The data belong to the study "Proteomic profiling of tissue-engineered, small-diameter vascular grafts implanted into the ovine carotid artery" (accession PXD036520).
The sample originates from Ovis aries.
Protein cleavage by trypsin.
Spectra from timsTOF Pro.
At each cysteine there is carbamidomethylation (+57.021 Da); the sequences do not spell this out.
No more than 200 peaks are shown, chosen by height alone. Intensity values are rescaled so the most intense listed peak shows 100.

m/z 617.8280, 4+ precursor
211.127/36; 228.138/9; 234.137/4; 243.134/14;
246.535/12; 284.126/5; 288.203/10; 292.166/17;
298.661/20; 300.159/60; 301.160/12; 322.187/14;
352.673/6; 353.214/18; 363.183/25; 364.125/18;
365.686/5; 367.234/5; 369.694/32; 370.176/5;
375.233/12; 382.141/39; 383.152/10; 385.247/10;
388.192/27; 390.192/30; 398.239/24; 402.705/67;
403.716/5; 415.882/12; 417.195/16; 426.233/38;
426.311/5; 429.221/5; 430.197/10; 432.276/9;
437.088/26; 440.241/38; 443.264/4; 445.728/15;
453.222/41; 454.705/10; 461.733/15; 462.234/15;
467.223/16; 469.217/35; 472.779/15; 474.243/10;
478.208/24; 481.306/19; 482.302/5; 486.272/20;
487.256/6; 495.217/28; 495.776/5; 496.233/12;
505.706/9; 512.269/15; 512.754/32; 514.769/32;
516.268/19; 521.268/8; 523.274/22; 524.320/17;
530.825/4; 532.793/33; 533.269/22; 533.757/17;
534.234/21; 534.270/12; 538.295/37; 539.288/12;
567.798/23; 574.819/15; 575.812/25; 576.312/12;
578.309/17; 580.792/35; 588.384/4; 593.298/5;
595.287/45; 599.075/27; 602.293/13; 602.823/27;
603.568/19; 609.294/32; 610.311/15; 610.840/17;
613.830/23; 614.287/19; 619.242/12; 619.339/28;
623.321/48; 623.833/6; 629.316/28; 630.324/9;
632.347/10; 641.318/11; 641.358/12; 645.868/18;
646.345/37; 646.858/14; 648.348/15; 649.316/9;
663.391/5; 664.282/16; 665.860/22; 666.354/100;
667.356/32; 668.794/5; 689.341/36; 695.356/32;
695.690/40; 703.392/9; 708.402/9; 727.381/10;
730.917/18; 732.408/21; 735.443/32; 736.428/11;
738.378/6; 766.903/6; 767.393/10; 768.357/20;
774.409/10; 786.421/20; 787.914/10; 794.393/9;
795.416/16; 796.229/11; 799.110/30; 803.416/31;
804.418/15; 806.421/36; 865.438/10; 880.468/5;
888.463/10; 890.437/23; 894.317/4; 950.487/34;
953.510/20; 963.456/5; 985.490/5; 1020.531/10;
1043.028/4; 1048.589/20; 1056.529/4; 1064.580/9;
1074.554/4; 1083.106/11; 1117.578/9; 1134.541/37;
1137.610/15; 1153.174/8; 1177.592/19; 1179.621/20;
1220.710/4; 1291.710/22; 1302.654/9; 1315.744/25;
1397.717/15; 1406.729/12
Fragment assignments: {"288.203": "y2", "367.234": "b3-H2O", "375.233": "y3", "385.247": "b3", "398.239": "int GIIN", "440.241": "b7 2+", "495.217": "int LEDH", "496.233": "b8-NH3 2+", "521.268": "y4-NH3", "523.274": "y8-H2O 2+", "533.269": "b9 2+", "538.295": "y4", "580.792": "b10-H2O 2+", "629.316": "b5", "630.324": "b5 M+1", "646.345": "b11 2+", "648.348": "y5-H2O", "666.354": "y5", "667.356": "y5 M+1", "695.356": "y17 3+", "695.690": "y17 3+ M+1", "730.917": "y12 2+", "786.421": "y13-H2O 2+", "795.416": "y13 2+", "803.416": "y6", "804.418": "y6 M+1", "950.487": "y7", "1177.592": "y9", "1291.710": "b11"}
Interpretation: (+42.01)-TKLEDHLEGIINIFHQYSIR - 0.99
PTMs: acetylation on the N-terminus
Molecular formula: C112H174N30O33
Calculated mass: 2467.2860 Da
Cleavages seen: 12 of 19
Protein: Protein S100 (JEQ12_000892, A0A836D6Y9)
Protein's organism: Ovis aries
Neutral mass: 2467.283 Da
Residues the ladder does not order: T1-L3, E4-D5, H6-L7, N12-I13, I19-R20